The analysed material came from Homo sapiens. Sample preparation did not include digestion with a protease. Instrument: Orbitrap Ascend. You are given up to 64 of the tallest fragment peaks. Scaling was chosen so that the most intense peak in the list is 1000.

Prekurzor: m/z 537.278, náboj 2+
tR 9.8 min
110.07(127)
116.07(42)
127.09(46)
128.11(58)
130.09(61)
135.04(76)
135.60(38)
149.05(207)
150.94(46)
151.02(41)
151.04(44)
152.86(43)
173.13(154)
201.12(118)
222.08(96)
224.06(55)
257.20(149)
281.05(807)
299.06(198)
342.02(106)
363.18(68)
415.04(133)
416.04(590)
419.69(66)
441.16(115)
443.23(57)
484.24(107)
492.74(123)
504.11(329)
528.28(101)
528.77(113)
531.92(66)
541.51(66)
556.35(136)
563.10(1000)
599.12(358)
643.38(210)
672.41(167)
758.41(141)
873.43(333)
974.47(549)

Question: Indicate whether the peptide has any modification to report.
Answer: Negative.

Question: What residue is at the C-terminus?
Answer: Lysine (K)

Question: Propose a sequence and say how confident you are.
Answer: {"VTDDSPPSKK": "99%"}

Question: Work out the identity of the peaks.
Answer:
- 130.09: y1-NH3
- 173.13: a2
- 201.12: b2
- 257.20: y2-H2O
- 528.28: precursor-H2O²⁺
- 528.77: precursor-NH3²⁺
- 556.35: y5
- 643.38: y6
- 758.41: y7
- 873.43: y8
- 974.47: y9

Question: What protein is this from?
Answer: Msx2-interacting protein (SPEN, Q96T58), residues 1218 to 1227.

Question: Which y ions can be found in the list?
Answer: y5, y6, y7, y8 and y9.

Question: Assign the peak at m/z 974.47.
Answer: That's y9 at m/z 974.47, in other words the last 9 residues (TDDSPPSKK), charge 1+.